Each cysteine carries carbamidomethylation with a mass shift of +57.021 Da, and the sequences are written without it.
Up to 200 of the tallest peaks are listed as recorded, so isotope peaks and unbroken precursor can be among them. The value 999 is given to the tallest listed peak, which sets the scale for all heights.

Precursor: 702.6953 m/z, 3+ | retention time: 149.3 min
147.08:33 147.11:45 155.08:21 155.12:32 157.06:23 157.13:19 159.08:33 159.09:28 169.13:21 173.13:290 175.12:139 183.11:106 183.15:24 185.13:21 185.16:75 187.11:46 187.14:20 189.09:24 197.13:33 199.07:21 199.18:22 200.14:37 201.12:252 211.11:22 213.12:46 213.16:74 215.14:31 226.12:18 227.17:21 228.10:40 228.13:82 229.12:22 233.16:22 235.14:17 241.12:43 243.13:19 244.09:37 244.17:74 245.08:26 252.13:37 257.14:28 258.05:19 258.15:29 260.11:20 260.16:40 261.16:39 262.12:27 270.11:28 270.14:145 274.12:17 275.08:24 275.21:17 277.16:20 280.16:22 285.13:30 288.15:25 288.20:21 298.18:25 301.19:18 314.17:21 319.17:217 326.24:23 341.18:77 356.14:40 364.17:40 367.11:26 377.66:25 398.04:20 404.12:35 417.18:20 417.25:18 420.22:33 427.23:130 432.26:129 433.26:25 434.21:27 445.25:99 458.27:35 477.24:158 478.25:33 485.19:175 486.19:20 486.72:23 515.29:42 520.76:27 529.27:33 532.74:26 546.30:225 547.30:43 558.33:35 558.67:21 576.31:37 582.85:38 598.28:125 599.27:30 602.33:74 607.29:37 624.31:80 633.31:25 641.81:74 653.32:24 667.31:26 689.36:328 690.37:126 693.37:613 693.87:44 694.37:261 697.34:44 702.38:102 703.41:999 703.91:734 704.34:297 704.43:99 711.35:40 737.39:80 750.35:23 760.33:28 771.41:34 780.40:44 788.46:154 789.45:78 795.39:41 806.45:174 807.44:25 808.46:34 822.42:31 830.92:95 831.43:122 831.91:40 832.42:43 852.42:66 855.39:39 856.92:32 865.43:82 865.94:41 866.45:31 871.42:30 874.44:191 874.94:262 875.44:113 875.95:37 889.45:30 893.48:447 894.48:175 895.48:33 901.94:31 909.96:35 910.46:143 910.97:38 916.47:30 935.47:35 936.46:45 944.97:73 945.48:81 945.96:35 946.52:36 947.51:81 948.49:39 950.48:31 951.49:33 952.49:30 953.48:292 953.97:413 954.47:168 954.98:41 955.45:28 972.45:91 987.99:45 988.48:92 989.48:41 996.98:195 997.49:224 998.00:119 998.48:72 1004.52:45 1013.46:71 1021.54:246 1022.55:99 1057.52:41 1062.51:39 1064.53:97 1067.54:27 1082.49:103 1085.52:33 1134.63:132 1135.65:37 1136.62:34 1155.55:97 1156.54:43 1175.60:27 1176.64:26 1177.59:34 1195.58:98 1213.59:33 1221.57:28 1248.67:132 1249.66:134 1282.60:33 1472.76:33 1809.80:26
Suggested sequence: LSSASTSSHNLQSIFNIGSR - 90%
Modified residues: none
Molecular formula: C88H144N28O32
Monoisotopic mass: 2105.0501 Da
Source protein: Matrin-3 (MATR3, P43243)
Organism: Homo sapiens
Order not shown by the fragments: S8-H9, G18-S19
Peak labels: int. SA (159.08); a2 (173.13); y1 (175.12); b2-H2O (183.11); int. ST (189.09); int. NL-CO (200.14); b2 (201.12); int. NL (228.13); int. IF-CO (233.16); int. IGS (258.15); a3 (260.16); int. IF (261.16); int. FN (262.12); b3-H2O (270.14); b3 (288.15); y3 (319.17); b4-H2O (341.18); y4 (432.26); y4 13C (433.26); b10++ (486.72); y5-NH3 (529.27); y5 (546.30); y5 13C (547.30); b12-H2O++ (598.28); b12++ (607.29); b13-H2O++ (641.81); y6 (693.37); y6 13C (694.37); y14-H2O++ (771.41); y14++ (780.40); y7 (806.45); y15-NH3++ (822.42); y15++ (830.92); y15++ 13C (831.43); y16-H2O++ (865.43); y16-H2O++ 13C (865.94); y16++ (874.44); y16++ 13C (874.94); y16++ 13C2 (875.44); y16++ 13C3 (875.95); y8 (893.48); y8 13C (894.48); y8 13C2 (895.48); y17++ (909.96); y18-NH3++ (944.97); y18++ (953.48); y18++ 13C (953.97); y18++ 13C2 (954.47); y18++ 13C3 (954.98); b10 (972.45); y19-H2O++ (987.99); y19-NH3++ (988.48); y19++ (996.98); y19++ 13C (997.49); y19++ 13C2 (998.00); y9-NH3 (1004.52); y9 (1021.54); y9 13C (1022.55); a11 (1057.52); b11 (1085.52); y10 (1134.63); b12-H2O (1195.58); b12 (1213.59); y11 (1248.67); b13-H2O (1282.60); y13 (1472.76)

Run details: The sample was prepared from Homo sapiens. Recorded for this sample: strain: K562; treatment: none (nuclear proteome); extract: nuclear extract, FASP digest; method: label-free, UPS2 spike-in. Fragmentation: HCD.